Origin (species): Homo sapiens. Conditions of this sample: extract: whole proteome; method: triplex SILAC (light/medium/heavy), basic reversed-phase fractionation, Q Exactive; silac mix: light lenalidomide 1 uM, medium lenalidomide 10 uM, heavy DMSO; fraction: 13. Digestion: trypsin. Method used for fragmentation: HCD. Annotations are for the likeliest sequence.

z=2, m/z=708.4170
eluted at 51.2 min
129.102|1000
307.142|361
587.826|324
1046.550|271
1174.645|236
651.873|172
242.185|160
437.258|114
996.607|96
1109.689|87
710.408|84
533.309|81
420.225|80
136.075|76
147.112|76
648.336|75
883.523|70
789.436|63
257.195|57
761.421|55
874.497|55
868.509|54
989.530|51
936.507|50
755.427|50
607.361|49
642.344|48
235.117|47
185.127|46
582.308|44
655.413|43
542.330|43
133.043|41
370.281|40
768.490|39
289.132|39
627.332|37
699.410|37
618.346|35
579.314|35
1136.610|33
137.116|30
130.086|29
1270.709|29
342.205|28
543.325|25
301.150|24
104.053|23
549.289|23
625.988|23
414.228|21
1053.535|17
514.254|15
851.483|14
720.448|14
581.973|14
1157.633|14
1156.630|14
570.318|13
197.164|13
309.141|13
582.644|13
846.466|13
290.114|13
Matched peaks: y1-H2O at 129.102, y1-NH3 at 130.086, immonium C(cam) at 133.043, y1 at 147.112, b2 at 242.185, internal-KK at 257.195, y2-H2O at 289.132, y2-NH3 at 290.114, internal-KGD at 301.150, y2 at 307.142, b3 at 370.281, y3 at 420.225, y4 at 533.309, b5 at 542.330, y10-NH3²⁺ at 579.314, y10²⁺ at 587.826, y5 at 648.336, y11²⁺ at 651.873, b6 at 655.413, parent-H2O²⁺ at 699.410, y6 at 761.421, b7 at 768.490, y7 at 874.497, b8 at 883.523, y8 at 989.530, b9 at 996.607, y9 at 1046.550, b10 at 1109.689, y10-H2O at 1156.630, y10-H2O M+1 at 1157.633, y10 at 1174.645
ID: IKKGDIIDIIC(+57.02)K (very strong)
Modifications: carbamidomethylation on C11
Elemental formula: C63H114N16O18S
Precursor error: -1.6 ppm
Explained intensity: 76%
Bond coverage: 11 of 11
Protein: SAM domain-containing protein SAMSN-1 (SAMSN1, Q9NSI8)
Residues: 186-197
Protein's organism: Homo sapiens
Observed mass: 1414.819 Da